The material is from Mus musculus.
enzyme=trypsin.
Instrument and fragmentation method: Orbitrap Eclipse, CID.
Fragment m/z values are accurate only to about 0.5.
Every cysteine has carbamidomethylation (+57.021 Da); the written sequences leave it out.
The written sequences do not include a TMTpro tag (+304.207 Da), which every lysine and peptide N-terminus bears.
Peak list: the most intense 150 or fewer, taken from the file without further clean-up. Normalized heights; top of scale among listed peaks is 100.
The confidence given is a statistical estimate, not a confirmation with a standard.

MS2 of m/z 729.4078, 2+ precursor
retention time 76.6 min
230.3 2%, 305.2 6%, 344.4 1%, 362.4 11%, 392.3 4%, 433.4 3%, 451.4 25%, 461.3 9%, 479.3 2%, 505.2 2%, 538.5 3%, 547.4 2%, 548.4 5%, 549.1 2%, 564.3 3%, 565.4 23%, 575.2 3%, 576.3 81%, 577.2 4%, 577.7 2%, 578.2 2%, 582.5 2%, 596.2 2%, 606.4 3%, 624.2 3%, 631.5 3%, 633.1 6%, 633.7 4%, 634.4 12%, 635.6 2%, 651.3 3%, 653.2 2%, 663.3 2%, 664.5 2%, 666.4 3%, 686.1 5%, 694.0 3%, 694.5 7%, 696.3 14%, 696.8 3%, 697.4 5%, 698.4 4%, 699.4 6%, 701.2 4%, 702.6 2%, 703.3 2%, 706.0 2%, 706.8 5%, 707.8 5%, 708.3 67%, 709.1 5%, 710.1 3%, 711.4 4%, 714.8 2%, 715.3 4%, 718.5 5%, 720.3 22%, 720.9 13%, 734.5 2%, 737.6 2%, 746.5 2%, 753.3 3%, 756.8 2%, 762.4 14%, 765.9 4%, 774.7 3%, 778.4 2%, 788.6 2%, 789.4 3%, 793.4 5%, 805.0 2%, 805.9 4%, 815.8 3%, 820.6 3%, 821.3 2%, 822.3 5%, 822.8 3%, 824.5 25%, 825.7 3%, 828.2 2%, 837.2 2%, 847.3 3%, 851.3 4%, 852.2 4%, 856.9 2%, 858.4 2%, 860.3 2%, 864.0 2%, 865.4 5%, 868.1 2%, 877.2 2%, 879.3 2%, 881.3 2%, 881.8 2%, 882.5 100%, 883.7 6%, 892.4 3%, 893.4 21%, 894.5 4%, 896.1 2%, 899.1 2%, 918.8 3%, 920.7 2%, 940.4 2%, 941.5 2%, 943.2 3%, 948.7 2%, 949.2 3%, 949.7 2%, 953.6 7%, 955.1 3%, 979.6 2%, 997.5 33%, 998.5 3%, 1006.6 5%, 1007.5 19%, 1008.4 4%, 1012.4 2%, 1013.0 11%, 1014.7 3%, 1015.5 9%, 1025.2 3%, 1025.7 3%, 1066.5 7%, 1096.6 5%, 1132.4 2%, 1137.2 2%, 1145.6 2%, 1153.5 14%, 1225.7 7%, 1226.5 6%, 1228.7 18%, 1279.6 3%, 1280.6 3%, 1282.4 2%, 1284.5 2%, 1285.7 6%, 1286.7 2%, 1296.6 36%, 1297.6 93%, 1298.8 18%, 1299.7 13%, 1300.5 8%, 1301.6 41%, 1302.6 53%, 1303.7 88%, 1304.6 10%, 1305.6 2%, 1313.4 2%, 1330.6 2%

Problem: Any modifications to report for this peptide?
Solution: None.

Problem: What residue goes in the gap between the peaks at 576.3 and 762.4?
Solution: Observed 186.1, residue mass 186.1, matched to tryptophan (W).

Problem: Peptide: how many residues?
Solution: Residues: 7.

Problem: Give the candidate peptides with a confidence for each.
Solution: {"GVDWMNK": "very strong, 99%"}

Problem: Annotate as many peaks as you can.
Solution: y4 at 882.5; b3 at 576.3; y5 at 997.5; y1 at 451.4; y2 at 565.4; parent-H2O²⁺ at 720.3; b5 at 893.4; b6 at 1007.5; b4 at 762.4; y3 at 696.3; b1 at 362.4; b2 at 461.3; y6 at 1096.6; b3 iso1 at 577.2; b5 iso1 at 894.5; b6 iso1 at 1008.4; y5 iso1 at 998.5; y2-H2O at 547.4

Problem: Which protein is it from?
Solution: NADH dehydrogenase [ubiquinone] flavoprotein 1, mitochondrial (Ndufv1, Q91YT0), residues 388 to 394.

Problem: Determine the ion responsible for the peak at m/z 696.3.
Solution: The peak at m/z 696.3 is the ion y3, which here means the last 3 residues (MNK), charge 1+.